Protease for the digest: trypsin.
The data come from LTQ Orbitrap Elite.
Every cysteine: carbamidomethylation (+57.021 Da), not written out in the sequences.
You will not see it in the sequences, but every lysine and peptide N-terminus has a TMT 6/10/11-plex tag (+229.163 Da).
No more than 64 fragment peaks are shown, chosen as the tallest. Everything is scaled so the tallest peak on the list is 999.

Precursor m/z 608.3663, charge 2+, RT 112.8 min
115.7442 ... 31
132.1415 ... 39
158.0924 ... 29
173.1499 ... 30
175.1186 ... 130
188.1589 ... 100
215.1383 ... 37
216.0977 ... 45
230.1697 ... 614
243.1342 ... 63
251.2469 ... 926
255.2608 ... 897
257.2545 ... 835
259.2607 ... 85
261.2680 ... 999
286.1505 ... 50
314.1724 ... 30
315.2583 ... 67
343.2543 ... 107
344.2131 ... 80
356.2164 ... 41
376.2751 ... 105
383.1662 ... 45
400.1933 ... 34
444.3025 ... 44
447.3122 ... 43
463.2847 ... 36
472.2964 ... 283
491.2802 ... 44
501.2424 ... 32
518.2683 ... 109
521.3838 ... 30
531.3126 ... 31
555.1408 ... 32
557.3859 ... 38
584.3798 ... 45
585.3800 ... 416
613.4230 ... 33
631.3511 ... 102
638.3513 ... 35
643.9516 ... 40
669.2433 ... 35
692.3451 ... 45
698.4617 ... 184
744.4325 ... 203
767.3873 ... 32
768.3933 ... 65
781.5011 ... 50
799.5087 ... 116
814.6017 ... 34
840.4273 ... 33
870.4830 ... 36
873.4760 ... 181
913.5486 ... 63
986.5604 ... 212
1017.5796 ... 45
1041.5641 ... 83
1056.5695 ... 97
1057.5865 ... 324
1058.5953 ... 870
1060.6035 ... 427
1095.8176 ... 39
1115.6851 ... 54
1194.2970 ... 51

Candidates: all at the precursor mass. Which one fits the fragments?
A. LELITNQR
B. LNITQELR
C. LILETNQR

A fits best. b and y ions with a match: 11 for A, 3 for B and 7 for C.

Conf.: confident
Assignments: 158.0924 = y1-NH3; 175.1186 = y1; 230.1697 = tag ion; 286.1505 = y2-NH3; 315.2583 = a1; 343.2543 = b1; 356.2164 = int ELI; 400.1933 = y3-NH3; 444.3025 = a2; 472.2964 = b2; 501.2424 = y4-NH3; 518.2683 = y4; 557.3859 = a3; 585.3800 = b3; 631.3511 = y5; 698.4617 = b4; 744.4325 = y6; 781.5011 = b5-H2O; 799.5087 = b5; 873.4760 = y7; 913.5486 = b6